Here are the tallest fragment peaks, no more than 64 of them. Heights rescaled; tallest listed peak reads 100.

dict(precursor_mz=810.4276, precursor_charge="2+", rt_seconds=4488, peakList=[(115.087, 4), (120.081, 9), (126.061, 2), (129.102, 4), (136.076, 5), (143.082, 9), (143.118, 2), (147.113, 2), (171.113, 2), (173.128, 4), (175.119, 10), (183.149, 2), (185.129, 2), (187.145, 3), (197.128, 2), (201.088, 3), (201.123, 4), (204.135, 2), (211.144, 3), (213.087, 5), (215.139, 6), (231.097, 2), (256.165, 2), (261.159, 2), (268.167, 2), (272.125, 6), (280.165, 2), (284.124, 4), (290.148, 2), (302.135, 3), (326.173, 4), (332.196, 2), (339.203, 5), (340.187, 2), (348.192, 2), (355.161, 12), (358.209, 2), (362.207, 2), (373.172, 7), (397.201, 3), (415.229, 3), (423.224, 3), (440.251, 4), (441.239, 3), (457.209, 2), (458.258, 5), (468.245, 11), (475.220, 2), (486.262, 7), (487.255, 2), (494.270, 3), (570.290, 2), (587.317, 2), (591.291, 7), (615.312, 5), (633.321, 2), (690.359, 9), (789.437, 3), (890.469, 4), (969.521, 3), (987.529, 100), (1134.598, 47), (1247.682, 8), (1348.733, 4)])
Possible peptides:
  AAETLFPTVVGMIDR - near certain
Modifications: none
Calculated monoisotopic mass: 1618.8389 Da
Matched intensity: 81%
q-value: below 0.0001
Precursor neutral mass: 1618.841 Da
Stretches of unproven order: G11-I13
Fragment ions:
ion	m/z
y9	987.53
y10	1134.60
b4-H2O	355.16
b5-H2O	468.25
y1	175.12
F immonium	120.08
b2	143.08
y6	690.36
y11	1247.68
b5	486.26
b4	373.17
y5	591.29
b3	272.13
internal TL	215.14
a5	458.26
b6-H2O	615.31
internal ET-H2O	213.09
y8	890.47
internal AET-H2O	284.12
internal TV	201.12
y12	1348.73
internal TV-CO	173.13
a2	115.09
y7	789.44
y9++	494.27
internal AET	302.14
internal AE	201.09
internal TL-CO	187.15
y9-H2O	969.52
internal LF	261.16
internal ET	231.10
y2	290.15
internal TLF	362.21
internal TL-H2O	197.13
b6	633.32
internal VVG	256.17

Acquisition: Source species: Maribacter sp. MAR_2009_72. Sample details: strain: MAR_2009_72 (DSM 29384); material: cells; medium: HaHa_100V with 0.3 g/L casamino acids; treatment: galactose; dose: 2 g/L; time: harvest at OD600 0.25. Proteins were cut into peptides with trypsin. The instrument in this experiment was Q Exactive HF; ions were fragmented by HCD.